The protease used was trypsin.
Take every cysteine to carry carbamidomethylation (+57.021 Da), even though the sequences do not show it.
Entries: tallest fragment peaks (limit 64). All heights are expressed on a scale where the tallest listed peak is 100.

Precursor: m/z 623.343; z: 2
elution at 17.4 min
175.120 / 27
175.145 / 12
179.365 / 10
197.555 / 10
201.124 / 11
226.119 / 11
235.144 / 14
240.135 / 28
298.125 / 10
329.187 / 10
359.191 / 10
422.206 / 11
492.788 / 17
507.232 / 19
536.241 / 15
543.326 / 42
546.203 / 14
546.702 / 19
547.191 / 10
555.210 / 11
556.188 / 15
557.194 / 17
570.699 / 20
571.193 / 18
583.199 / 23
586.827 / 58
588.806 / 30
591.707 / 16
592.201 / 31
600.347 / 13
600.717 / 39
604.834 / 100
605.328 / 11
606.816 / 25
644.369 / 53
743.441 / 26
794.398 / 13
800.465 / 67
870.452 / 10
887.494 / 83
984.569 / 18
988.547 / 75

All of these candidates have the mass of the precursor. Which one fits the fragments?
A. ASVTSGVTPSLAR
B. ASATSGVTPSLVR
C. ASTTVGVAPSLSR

Answer: A
The b and y ions that match come to 8 for A, 1 for B and 1 for C.

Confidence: confident, 99%
Interpreted peaks: y1+ (175.120), b3-H2O+ (240.135), b4+ (359.191), y5+ (543.326), y6+ (644.369), y7+ (743.441), y8+ (800.465), y9+ (887.494), y10+ (988.547)